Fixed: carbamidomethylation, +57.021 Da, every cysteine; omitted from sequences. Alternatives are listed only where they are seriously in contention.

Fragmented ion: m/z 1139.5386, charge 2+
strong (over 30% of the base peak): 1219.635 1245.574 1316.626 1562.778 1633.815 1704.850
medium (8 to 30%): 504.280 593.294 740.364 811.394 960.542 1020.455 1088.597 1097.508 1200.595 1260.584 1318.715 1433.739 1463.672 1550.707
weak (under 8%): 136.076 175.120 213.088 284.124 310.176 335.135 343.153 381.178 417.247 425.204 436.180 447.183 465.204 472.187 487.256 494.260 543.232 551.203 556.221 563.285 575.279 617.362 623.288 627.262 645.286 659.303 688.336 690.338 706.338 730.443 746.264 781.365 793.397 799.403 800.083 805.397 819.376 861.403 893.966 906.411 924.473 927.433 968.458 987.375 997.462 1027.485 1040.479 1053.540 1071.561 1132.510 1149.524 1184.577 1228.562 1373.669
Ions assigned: 175.120 is y1, 417.247 is y3, 487.256 is y4-17, 504.280 is y4, 556.221 is b6-18, 617.362 is y5, 627.262 is b7-18, 730.443 is y6, 960.542 is y8, 1071.561 is y9-17, 1088.597 is y9, 1219.635 is y10, 1318.715 is y11, 1433.739 is y12, 1562.778 is y13, 1633.815 is y14, 1704.850 is y15
Sequences that fit:
1) GCAEGVAAEDVMQTEILSLER [0.99]
Modified residues: only the fixed ones
Elemental formula: C93H156N26O36S2
Monoisotopic mass: 2277.0617 Da
Precursor error: +0.4 ppm
Intensity explained: 44%
Source protein: Putative GCN1 (BN1205_024090, A0A0F7UX84)
Taxon: Toxoplasma gondii
Observed mass: 2277.063 Da
Order not shown by the fragments: G1-V6, T14-E15, L19-E20

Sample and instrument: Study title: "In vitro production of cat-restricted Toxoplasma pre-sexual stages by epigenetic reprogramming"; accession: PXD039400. Species in the dataset: Homo sapiens and Toxoplasma gondii RH. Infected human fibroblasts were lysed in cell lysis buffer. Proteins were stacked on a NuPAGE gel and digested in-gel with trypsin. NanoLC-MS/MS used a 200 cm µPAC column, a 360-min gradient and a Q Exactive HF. Sample conditions: strain: RH AP2XII-1 mAID / AP2XI-2 mAID; material: infected human foreskin fibroblast cells; genotype: AP2XII-1 and AP2XI-2 conditional double knockdown (auxin-inducible degron); treatment: indole-3-acetic acid (AP2 depletion); time: 48 h; medium: DMEM with 10% fetal bovine serum. The enzyme used for digestion was trypsin. MS used: Q Exactive HF.